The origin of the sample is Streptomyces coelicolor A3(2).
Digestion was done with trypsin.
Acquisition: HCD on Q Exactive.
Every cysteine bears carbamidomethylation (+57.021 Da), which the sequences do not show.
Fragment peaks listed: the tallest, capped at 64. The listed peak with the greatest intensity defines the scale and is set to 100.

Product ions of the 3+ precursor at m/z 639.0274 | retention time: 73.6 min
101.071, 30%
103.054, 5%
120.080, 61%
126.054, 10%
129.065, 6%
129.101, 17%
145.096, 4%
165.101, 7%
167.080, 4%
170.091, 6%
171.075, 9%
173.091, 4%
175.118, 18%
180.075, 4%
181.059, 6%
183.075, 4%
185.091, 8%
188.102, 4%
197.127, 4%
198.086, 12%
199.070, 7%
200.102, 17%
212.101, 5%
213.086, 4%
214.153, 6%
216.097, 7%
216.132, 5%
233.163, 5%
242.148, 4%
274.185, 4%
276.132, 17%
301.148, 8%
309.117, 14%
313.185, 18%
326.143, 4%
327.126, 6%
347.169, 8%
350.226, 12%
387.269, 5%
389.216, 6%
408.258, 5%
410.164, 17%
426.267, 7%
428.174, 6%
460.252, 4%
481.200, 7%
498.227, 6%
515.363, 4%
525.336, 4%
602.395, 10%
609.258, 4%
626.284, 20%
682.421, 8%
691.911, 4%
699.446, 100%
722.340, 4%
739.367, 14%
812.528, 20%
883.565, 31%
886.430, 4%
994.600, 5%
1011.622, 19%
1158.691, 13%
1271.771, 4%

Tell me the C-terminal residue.
Arginine, i.e. R.

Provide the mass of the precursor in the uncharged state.
It is 1914.060 Da, since (m/z − 1.00728) × 3 gives that value.

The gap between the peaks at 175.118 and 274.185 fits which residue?
A residue mass of 99.068, that of valine (V), matches the observed gap of 99.067.

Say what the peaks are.
y1 +R = 175.118; y2 +V = 274.185; y3 +L = 387.269; y4 +K = 515.363; y5 +S = 602.395; y6 +P = 699.446; y6²⁺ = 350.226; y7 +L = 812.528; y8 +A = 883.565; y9 +Q = 1011.622; y10 +F = 1158.691; y11 +L = 1271.771; b2 +QS = 216.097; y6-NH3 = 682.421; y9-NH3 = 994.600; y12-NH3²⁺ = 691.911; b2-H2O = 198.086; b2-NH3 = 199.070; b3-H2O = 326.143; b3-NH3 = 327.126; b4-NH3 = 428.174; b5-H2O = 498.227; b6-H2O = 626.284; b7-H2O = 739.367; b8-H2O = 886.430; a1 = 101.071; a2 = 188.102; TA-CO internal = 145.096; PS-H2O internal = 167.080; TA internal = 173.091; PS internal = 185.091; AQ internal = 200.102; QL-CO internal = 214.153; SK internal = 216.132; QL internal = 242.148; FQ internal = 276.132; QTA internal = 301.148; AQL internal = 313.185; FQA internal = 347.169; QLF internal = 389.216; LPSK internal = 426.267; AQLF internal = 460.252; PSKLV internal = 525.336; Imm-F = 120.080

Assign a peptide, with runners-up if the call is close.
1) QSQTAQLFQALPSKLVR 99%

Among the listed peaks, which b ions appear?
b2.

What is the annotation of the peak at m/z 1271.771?
m/z 1271.771 is due to y11, that is, the last 11 residues (LFQALPSKLVR), charge 1+.

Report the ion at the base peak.
m/z 699.446 is y6: the last 6 residues (PSKLVR), charge 1+.